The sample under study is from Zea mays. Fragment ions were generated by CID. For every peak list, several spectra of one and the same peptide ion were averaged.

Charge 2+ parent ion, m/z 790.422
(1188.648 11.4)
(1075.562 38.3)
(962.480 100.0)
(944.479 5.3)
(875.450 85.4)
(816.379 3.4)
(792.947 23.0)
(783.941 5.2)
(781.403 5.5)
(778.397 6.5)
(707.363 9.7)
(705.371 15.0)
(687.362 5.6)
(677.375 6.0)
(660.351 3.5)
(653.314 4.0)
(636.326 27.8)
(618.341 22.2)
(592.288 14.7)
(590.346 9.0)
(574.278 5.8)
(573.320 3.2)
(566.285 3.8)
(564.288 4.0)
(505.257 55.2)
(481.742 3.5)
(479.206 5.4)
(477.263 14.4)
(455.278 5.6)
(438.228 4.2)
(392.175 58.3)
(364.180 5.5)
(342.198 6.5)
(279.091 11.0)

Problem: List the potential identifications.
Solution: YDILISPAAPSAAYK
Confidence: 99%

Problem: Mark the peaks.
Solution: 279.091 b2+ | 342.198 DIL internal | 364.180 a3+ | 392.175 b3+ | 438.228 y9++ | 455.278 DILI internal | 477.263 a4+ | 481.742 y10++ | 505.257 b4+ | 590.346 a5+ | 618.341 b5+ | 636.326 y6+ | 677.375 a6+ | 687.362 b6-H2O+ | 705.371 b6+ | 707.363 y7+ | 778.397 y8+ | 781.403 prec-H2O++ | 875.450 y9+ | 962.480 y10+ | 1075.562 y11+ | 1188.648 y12+

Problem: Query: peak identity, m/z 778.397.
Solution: That peak, m/z 778.397, is y8+: the last 8 residues (AAPSAAYK), charge 1+.

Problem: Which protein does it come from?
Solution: Glutamyl-tRNA(Gln) amidotransferase subunit A, chloroplastic/mitochondrial (GATA, B6U151), residues 444 to 458.

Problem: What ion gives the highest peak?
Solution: m/z 962.480 represents y10+, namely the last 10 residues (SPAAPSAAYK), charge 1+.